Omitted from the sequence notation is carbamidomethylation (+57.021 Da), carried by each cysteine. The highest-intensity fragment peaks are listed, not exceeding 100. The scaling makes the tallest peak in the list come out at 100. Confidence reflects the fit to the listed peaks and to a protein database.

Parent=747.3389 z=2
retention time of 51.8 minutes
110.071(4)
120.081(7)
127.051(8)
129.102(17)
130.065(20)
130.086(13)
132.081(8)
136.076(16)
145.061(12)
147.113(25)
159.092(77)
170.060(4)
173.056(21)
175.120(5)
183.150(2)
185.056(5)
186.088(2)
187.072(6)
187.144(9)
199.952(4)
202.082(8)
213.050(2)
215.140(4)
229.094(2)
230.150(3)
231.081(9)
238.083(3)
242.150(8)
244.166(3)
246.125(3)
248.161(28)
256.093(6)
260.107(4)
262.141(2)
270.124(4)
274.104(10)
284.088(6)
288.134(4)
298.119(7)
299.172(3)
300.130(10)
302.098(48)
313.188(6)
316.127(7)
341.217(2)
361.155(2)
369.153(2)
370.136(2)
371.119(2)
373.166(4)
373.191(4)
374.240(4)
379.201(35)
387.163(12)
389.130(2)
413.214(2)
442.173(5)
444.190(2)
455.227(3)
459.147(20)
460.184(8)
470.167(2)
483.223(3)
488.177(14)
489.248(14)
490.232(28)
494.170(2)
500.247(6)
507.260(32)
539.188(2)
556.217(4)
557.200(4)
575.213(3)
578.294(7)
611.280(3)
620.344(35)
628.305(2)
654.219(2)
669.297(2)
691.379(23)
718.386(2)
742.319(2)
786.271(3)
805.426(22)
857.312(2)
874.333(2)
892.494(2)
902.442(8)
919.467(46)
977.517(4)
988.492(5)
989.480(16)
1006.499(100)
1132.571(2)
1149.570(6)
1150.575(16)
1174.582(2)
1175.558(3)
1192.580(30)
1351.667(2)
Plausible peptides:
* N[Deamidated]GEWSNNALQMTK (almost certain)
Elemental formula: C62H96N18O23S
Calculated monoisotopic mass: 1492.6616 Da
Backbone bonds with an ion: 11 of 12
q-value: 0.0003
Source protein: Methionine--tRNA ligase (metG, A0A0B7GWC0)
Location: 208-220
Measured neutral mass: 1492.663 Da
Explained peaks: 147.113: y(1); 248.161: y(2); 379.201: y(3); 507.260: y(4); 620.344: y(5); 691.379: y(6); 805.426: y(7); 919.467: y(8); 1006.499: y(9); 1192.580: y(10); 173.056: b(2); 302.098: b(3); 488.177: b(4); 575.213: b(5); 874.333: b(8); 129.102: y(1)-H2O; 130.086: y(1)-NH3; 230.150: y(2)-H2O; 489.248: y(4)-H2O; 490.232: y(4)-NH3; 902.442: y(8)-NH3; 988.492: y(9)-H2O; 989.480: y(9)-NH3; 1175.558: y(10)-NH3; 284.088: b(3)-H2O; 470.167: b(4)-H2O; 557.200: b(5)-H2O; 786.271: b(7)-NH3; 857.312: b(8)-NH3; 145.061: a(2); 274.104: a(3); 460.184: a(4); 186.088: int. NA; 187.072: int. GE; 202.082: int. SN; 229.094: int. NN; 242.150: int. LQ; 260.107: int. QM; 288.134: int. EW-CO; 298.119: int. EW-H2O; 299.172: int. NAL; 300.130: int. NNA; 313.188: int. ALQ; 316.127: int. EW; 361.155: int. QMT; 373.191: int. LQM; 387.163: int. SNNA; 413.214: int. NNAL; 159.092: Imm-W

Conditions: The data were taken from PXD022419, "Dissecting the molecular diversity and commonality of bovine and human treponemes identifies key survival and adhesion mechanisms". Experimental condition: organism: Treponema phagedenis; material: cell pellet. Digestion was done with trypsin. Source instrument: Q Exactive.